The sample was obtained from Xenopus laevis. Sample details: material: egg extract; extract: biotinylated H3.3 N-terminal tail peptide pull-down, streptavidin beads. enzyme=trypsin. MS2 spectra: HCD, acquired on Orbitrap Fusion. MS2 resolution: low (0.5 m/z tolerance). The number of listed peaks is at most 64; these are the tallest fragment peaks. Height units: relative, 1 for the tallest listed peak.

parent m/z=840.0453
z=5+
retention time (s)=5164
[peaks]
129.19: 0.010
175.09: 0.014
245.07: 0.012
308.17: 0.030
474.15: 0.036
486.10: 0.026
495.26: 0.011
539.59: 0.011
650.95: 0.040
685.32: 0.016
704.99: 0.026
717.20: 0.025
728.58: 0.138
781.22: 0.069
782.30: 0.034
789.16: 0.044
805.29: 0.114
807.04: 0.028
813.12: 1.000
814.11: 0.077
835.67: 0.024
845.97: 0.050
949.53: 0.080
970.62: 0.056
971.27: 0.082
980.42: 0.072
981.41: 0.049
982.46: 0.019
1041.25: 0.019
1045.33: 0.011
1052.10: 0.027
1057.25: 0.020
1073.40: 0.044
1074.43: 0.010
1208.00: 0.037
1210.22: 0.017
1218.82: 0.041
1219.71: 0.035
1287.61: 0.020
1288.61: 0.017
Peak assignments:
ion	m/z
y1	175.09
y15^2+	835.67
y22^2+	1218.82
y22^3+	813.12
b7	685.32
b10	980.42
b13	1287.61
y17^2+ or y9-NH3	971.27
b10 isotope	981.41
b13 isotope	1288.61
Best match: AKPSSVDPVVPPIPM[+15.9949]NDPPPGFRDILLREGPEGFAQAIR
Confidence: very likely, 90%
PTMs: oxidation on M15; Chemical formula: C189H299N51O55S; Calculated monoisotopic mass: 4195.1888 Da; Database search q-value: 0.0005; Protein: Pyruvate carboxylase (LOC108715122, A0A1L8GCZ4); Species: Xenopus laevis; Order taken from the database: A1-D7, P8-V10, P11-I13, P14-D17, P18-D24, I25-I38